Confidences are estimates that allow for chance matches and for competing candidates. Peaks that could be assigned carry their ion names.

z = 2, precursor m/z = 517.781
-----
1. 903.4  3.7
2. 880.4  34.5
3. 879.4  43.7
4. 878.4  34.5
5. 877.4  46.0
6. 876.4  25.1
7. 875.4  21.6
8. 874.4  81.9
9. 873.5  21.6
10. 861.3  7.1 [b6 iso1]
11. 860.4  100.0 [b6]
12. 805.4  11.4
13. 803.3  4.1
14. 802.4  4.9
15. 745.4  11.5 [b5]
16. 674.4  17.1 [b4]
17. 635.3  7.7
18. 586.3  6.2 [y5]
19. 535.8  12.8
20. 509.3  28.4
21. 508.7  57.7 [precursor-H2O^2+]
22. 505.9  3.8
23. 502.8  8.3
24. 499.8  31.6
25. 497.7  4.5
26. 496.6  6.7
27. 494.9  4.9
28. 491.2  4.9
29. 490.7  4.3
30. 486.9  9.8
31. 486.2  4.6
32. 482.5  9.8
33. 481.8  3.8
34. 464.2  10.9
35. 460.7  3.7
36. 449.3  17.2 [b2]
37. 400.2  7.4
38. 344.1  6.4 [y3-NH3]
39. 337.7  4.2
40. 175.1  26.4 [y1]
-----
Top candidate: (+304.21)-GSPQADR
Est. probability: 98%
Also possible: none found
Mods: a TMTpro tag on the N-terminus
Share of listed intensity explained: 33%
Bonds covered: 4 of 6
Stretches of unproven order: G1-S2, P3-Q4

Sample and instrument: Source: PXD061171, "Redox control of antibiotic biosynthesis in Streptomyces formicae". Sample organism: Streptomyces formicae. The sample: material: whole-cell biomass; medium: SFM agar; time: 5 days growth. Cleavage enzyme: trypsin. Fragmentation was carried out by CID, with Orbitrap Eclipse as the instrument. Expect fragment mass errors of up to 0.5 m/z.